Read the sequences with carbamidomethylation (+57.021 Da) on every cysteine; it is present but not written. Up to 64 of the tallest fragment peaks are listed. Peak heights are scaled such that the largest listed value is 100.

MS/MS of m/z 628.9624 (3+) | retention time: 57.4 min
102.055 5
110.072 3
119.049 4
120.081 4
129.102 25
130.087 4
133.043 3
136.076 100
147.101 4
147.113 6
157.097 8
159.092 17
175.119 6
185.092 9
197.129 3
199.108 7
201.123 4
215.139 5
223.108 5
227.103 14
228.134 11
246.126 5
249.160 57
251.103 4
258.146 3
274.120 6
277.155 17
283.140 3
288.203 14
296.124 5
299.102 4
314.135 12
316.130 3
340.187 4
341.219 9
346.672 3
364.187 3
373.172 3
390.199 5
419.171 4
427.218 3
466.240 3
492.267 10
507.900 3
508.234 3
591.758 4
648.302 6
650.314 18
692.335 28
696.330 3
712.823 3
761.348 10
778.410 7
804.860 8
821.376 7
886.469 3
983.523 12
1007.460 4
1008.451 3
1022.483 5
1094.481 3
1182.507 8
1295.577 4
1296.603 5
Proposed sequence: YLSPELCEDKPYNEK [99%]
PTMs: only the fixed ones; Formula: C83H125N19O29S; Monoisotopic mass: 1883.8611 Da; Error: +2.2 ppm; Explained intensity: 67%; Bonds covered: 10 of 14; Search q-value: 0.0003; Source protein: non-specific serine/threonine protein kinase (CHLRE_05g232750v5, Q6UPR2); Order taken from the database: Y1-L2, E8-D9, P11-Y12, N13-E14
Annotated peaks:
102.055 5 E immonium
110.072 3 none
119.049 4 none
120.081 4 none
129.102 25 y1-H2O
130.087 4 y1-NH3
133.043 3 C(cam) immonium
136.076 100 Y immonium
147.101 4 none
147.113 6 y1
157.097 8 internal-SP-CO
159.092 17 none
175.119 6 none
185.092 9 internal-SP
197.129 3 none
199.108 7 internal-PE-CO
201.123 4 internal-LS
215.139 5 none
223.108 5 none
227.103 14 internal-PE
228.134 11 none
246.126 5 internal-LC-CO
249.160 57 a2
251.103 4 none
258.146 3 y2-H2O
274.120 6 internal-LC
277.155 17 b2
283.140 3 none
288.203 14 none
296.124 5 internal-SPE-H2O
299.102 4 none
314.135 12 internal-SPE
316.130 3 none
340.187 4 internal-PEL
341.219 9 none
346.672 3 none
364.187 3 b3
373.172 3 y3-NH3
390.199 5 y3
419.171 4 none
427.218 3 internal-LSPE
466.240 3 none
492.267 10 none
507.900 3 y12+++
508.234 3 y12+++ isotope
591.758 4 y9++
648.302 6 y10++
650.314 18 y5
692.335 28 none
696.330 3 none
712.823 3 y11++
761.348 10 y12++
778.410 7 y6
804.860 8 y13++
821.376 7 none
886.469 3 none
983.523 12 none
1007.460 4 none
1008.451 3 none
1022.483 5 y8
1094.481 3 none
1182.507 8 y9
1295.577 4 none
1296.603 5 none

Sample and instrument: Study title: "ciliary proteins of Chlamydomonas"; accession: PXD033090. In terms of species, the sample is from Chlamydomonas reinhardtii. Experimental condition: strain: 21gr (CC-1690, mt+); genotype: wild type; material: cilia. The proteins had been digested by trypsin. Fragmentation: HCD; instrument: Q Exactive HF.